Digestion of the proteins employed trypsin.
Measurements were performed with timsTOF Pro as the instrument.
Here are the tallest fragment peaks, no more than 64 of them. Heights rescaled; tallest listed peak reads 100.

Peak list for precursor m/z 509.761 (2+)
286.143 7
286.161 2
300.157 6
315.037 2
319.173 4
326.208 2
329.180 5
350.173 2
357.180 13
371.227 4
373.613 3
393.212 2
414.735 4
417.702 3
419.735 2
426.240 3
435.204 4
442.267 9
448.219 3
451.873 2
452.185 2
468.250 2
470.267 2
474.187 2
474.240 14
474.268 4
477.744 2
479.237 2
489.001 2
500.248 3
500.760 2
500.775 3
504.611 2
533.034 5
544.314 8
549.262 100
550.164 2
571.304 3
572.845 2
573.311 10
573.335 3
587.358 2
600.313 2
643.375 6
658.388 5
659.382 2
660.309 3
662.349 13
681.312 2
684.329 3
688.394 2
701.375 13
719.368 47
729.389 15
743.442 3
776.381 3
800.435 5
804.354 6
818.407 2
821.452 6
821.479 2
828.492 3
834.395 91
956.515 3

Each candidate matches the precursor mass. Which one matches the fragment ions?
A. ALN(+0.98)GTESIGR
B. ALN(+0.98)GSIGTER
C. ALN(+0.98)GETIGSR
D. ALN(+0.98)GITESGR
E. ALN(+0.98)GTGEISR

Answer: D, ALN(+0.98)GITESGR.

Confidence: firm, 99%
Ion assignments:
300.157,b3
319.173,y3
329.180,a4
357.180,b4
417.702,y8(2+)
442.267,a5
448.219,y4
470.267,b5
474.240,y9(2+)
500.760,precursor-H2O(2+)
549.262,y5
571.304,b6
662.349,y6
719.368,y7
834.395,y8